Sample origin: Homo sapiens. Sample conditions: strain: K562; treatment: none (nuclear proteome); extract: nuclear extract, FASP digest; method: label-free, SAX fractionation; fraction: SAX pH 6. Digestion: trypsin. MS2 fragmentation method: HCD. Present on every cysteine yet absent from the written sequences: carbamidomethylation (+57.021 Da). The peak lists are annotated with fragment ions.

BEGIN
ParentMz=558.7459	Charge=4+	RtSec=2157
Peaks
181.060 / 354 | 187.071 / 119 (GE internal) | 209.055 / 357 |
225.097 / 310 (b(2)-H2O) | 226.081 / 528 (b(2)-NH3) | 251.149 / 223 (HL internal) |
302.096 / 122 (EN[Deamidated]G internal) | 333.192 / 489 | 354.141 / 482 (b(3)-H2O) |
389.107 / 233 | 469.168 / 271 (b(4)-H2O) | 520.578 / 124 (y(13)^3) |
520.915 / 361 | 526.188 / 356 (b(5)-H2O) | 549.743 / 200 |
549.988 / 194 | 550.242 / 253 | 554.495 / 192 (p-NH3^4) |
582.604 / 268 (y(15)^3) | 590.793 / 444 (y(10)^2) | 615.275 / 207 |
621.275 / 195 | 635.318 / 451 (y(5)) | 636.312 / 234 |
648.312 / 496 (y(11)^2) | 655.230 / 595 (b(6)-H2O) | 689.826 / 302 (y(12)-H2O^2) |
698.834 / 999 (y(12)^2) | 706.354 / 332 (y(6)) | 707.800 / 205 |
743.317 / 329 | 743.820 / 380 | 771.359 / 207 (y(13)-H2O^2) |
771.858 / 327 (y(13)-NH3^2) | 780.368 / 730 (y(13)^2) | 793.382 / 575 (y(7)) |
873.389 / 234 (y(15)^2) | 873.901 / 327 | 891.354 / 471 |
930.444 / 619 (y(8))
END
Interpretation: QNEN[Deamidated]GEYTDHLHSASCQIK [0.95]
Elemental formula: C91H138N28O36S
Share of listed intensity explained: 66%
Bond coverage: 9 of 18
From protein: Upstream-binding protein 1 (UBP1, Q9NZI7)
Residues: 215-233
Protein's organism: Homo sapiens